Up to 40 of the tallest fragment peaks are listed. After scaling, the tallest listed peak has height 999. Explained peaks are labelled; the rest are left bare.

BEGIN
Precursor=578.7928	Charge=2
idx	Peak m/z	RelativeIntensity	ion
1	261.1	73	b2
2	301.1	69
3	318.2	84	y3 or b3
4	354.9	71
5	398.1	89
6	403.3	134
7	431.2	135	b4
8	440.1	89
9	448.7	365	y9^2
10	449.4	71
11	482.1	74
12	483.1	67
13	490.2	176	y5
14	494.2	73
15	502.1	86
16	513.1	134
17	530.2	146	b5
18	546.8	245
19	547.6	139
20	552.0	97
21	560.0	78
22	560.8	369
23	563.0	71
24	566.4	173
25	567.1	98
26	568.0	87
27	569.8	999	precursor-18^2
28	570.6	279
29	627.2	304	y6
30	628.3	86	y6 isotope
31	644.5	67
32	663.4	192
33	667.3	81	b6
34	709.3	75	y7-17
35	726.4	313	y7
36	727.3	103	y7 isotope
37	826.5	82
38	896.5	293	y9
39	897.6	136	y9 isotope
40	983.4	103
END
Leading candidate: MEGLVHTANGK (confidence 0.99)
Mods: none
Calculated monoisotopic mass: 1155.5706 Da
Error: +0.3 ppm
Explained intensity: 53%
Cleavages seen: 4 of 10
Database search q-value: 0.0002
Taxon: Ceratopteris richardii
Observed mass: 1155.571 Da
Residues whose order the peaks leave open: M1-E2, G3-L4, T7-K11

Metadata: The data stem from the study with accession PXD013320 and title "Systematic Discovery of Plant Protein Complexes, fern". The sample derives from Ceratopteris richardii. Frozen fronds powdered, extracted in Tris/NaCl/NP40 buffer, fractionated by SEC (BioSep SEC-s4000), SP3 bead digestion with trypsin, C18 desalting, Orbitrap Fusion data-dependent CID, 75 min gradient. Sample conditions: run type: fraction series; material: frond extract; extract: native extract, size exclusion chromatography. Enzyme used for proteolysis: trypsin. The peptides were measured on Orbitrap Fusion. Fragments were measured at unit resolution, so match them within 0.5 m/z.